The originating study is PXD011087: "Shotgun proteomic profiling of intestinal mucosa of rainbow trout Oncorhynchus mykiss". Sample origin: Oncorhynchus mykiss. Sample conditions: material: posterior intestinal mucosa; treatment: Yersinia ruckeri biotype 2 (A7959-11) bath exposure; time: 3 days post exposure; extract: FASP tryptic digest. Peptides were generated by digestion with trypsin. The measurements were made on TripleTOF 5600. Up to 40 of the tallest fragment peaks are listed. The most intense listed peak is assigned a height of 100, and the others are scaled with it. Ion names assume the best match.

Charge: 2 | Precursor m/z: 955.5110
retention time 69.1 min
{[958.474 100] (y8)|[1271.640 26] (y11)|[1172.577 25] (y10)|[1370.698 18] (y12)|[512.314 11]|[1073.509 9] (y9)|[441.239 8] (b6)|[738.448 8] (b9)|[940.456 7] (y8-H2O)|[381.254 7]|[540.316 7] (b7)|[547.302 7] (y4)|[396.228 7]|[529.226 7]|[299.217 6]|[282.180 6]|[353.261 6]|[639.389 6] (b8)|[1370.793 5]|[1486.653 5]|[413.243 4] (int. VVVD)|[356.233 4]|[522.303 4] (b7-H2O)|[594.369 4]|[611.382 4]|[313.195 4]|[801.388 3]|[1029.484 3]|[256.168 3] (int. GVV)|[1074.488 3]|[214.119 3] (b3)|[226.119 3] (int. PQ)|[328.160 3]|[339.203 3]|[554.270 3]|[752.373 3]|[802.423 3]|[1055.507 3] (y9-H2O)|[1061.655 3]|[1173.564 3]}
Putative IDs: {"VGGLGGVVVVDPQGEWSVR": "probable, 90%"}
Modified residues: none | Chemical formula: C85H136N24O26 | Error: +0.9 ppm | Backbone bonds with an ion: 8 of 18 | Observed mass: 1909.007 Da | Stretches of unproven order: V1-G3, L4-G6, P12-E15, W16-R19